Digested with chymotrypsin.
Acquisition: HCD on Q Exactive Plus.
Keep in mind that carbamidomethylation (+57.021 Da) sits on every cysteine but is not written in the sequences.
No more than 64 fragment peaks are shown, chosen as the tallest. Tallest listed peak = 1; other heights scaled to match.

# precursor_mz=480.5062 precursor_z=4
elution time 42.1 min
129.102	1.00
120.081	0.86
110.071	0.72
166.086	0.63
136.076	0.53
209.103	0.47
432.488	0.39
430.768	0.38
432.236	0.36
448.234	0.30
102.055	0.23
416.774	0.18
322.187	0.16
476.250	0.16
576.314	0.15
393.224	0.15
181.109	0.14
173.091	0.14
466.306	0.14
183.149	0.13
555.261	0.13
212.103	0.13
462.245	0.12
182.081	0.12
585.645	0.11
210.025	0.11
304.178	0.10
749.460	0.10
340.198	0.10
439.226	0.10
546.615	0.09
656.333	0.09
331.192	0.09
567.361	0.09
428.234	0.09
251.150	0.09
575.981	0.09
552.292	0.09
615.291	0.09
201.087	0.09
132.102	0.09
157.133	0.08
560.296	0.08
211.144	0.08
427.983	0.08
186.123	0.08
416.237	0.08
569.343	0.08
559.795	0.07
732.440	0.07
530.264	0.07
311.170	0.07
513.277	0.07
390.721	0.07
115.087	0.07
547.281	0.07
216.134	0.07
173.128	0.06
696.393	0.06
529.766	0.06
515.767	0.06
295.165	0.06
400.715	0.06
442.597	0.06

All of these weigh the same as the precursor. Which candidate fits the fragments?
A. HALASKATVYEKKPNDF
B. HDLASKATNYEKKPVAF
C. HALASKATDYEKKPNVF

HALASKATDYEKKPNVF, candidate C. b and y ion matches: 8 for A, 1 for B and 13 for C.

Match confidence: 99%
Assignments: 120.081: immonium F, 110.071: immonium H, 166.086: y1, 136.076: immonium Y, 209.103: b2, 448.234: b9^2, 102.055: immonium E, 322.187: b3, 476.250: y4, 393.224: b4, 181.109: a2, 173.091: int AT, 212.103: int PN, 462.245: b5-H2O, 304.178: b3-H2O, 340.198: b7^2, 439.226: b12^3, 656.333: y11^2, 331.192: b7-H2O^2, 552.292: b15^3, 732.440: y6, 530.264: b10^2 isotope, 311.170: int PNV, 390.721: b8^2, 216.134: int SK, 529.766: b10^2